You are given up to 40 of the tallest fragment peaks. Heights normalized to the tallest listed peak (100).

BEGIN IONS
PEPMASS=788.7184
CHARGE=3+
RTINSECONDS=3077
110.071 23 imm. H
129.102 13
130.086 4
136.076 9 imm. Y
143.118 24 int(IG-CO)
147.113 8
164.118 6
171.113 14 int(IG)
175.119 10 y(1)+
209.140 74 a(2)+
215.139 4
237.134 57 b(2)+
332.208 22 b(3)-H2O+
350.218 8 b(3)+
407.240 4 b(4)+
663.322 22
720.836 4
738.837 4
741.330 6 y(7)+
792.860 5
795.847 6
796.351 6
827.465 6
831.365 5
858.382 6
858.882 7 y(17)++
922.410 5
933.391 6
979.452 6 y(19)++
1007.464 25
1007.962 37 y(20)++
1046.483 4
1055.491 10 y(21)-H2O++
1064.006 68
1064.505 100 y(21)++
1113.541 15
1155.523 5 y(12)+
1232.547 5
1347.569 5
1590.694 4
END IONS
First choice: HVIGLQM(ox)GSNRGASQAGMTGYGR
How sure: strong
Mods: oxidation on M7; Theoretical neutral mass: 2363.1223 Da; Intensity explained: 64%; Cleavages seen: 7 of 22; Source protein: Transgelin (TAGLN, Q01995); Species: Homo sapiens; Neutral mass: 2363.133 Da

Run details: The material is from Homo sapiens. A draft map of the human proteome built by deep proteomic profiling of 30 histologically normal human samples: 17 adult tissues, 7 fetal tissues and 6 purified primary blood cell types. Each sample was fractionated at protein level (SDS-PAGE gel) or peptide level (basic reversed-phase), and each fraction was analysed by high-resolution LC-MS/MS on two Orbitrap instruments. Recorded for this sample: clinical group: histologically normal; time: adult; material: urinary bladder; extract: SDS-PAGE gel protein fractionation; method: gel fractionation, LTQ Orbitrap Elite; fraction: 20. Proteins were subjected to digestion with trypsin. These are HCD spectra.